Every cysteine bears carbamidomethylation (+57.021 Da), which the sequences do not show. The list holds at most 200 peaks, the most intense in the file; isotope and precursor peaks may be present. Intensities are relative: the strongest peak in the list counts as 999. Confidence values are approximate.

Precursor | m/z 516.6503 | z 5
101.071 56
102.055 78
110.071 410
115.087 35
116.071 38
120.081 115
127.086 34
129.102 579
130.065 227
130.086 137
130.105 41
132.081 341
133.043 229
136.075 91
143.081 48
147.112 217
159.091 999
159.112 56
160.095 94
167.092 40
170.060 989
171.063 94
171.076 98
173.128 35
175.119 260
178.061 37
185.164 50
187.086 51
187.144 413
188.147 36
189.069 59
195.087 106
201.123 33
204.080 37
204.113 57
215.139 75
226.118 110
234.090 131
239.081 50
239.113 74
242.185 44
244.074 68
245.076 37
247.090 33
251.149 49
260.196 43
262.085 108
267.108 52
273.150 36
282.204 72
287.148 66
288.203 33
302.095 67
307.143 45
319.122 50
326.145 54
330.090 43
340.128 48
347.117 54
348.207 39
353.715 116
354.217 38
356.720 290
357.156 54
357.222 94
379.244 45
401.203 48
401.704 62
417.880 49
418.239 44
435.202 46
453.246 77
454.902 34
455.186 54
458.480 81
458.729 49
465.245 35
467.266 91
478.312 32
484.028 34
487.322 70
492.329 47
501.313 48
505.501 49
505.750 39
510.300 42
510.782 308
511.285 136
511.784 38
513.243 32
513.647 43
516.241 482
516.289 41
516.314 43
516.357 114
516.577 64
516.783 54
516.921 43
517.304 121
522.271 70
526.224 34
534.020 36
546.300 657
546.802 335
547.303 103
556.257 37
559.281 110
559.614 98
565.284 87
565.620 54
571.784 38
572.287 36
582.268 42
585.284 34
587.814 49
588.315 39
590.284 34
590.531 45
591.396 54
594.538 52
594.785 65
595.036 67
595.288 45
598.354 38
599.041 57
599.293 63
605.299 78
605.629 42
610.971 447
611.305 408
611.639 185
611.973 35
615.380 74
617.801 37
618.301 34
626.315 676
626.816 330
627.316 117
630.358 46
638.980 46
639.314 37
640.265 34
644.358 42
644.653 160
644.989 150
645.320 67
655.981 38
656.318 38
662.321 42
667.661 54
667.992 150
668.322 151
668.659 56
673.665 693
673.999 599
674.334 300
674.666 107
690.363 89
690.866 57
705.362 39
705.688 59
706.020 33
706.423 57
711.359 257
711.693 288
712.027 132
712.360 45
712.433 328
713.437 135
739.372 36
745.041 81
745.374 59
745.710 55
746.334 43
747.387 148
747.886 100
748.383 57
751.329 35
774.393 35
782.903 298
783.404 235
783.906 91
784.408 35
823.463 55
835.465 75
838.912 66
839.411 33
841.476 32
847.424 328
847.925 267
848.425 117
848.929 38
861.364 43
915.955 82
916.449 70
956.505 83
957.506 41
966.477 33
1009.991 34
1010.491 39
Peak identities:
175.119	y1
288.203	y2
501.313	y4
630.358	y5
467.266	y7²⁺
510.782	y8²⁺
546.300	y9²⁺
626.315	y10²⁺
417.880	y10³⁺
690.363	y11²⁺
747.387	y12²⁺
782.903	y13²⁺
522.271	y13³⁺
847.424	y14²⁺
565.284	y14³⁺
915.955	y15²⁺
610.971	y15³⁺
966.477	y16²⁺
644.653	y16³⁺
1009.991	y17²⁺
673.665	y17³⁺
711.359	y18³⁺
745.041	y19³⁺
347.117	b2
617.801	y10-NH3²⁺
774.393	y13-NH3²⁺
838.912	y14-NH3²⁺
319.122	a2
513.243	parent-NH3⁵⁺
173.128	int IS-CO
187.144	int TI-CO
201.123	int IS
215.139	int TI
234.090	int CT-CO
239.113	int TH
244.074	int CT-H2O
262.085	int CT
267.108	int HE
326.145	int STH
455.186	int STHE
102.055	immonium E
110.071	immonium H
120.081	immonium F
133.043	immonium C(cam)
159.091	immonium W
160.095	immonium W isotope
188.147	int TI-CO isotope
511.285	y8²⁺ isotope
511.784	y8²⁺ 2nd isotope
546.802	y9²⁺ isotope
547.303	y9²⁺ 2nd isotope
565.620	y14³⁺ isotope
611.305	y15³⁺ isotope
611.639	y15³⁺ 2nd isotope
611.973	y15³⁺ 3rd isotope
618.301	y10-NH3²⁺ isotope
626.816	y10²⁺ isotope
627.316	y10²⁺ 2nd isotope
644.989	y16³⁺ isotope
645.320	y16³⁺ 2nd isotope
673.999	y17³⁺ isotope
674.334	y17³⁺ 2nd isotope
674.666	y17³⁺ 3rd isotope
690.866	y11²⁺ isotope
711.693	y18³⁺ isotope
712.027	y18³⁺ 2nd isotope
712.360	y18³⁺ 3rd isotope
745.374	y19³⁺ isotope
745.710	y19³⁺ 2nd isotope
747.886	y12²⁺ isotope
748.383	y12²⁺ 2nd isotope
783.404	y13²⁺ isotope
783.906	y13²⁺ 2nd isotope
784.408	y13²⁺ 3rd isotope
839.411	y14-NH3²⁺ isotope
847.925	y14²⁺ isotope
848.425	y14²⁺ 2nd isotope
848.929	y14²⁺ 3rd isotope
916.449	y15²⁺ isotope
1010.491	y17²⁺ isotope
Best hit: WCTISTHEANKCASFRENVLR
Confidence: high, 99%
Lower-ranked matches: n/a
Molecular formula: C109H171N35O34S2
Explained intensity: 57%
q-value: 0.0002
Source protein: Serotransferrin (TF, Q29443)
Location: 27-47
Species: Bos taurus
Another precursor seems to contribute: LKHLVDEPQNLIK (3+, m/z 516.30): y1 147.112, b2 242.185, y2 260.196, b3 379.244, y4 487.322, b4 492.329, b5 591.396, y5 615.380, b6 706.423, y6 712.433, b7 835.465, y7 841.476, y8 956.505

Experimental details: The study covers Homo sapiens and Mycobacterium tuberculosis H37Rv. Experimental condition: material: exhaled breath condensate; extract: total protein, trypsin digest. The peptides result from digestion with trypsin. Run on Q Exactive HF-X.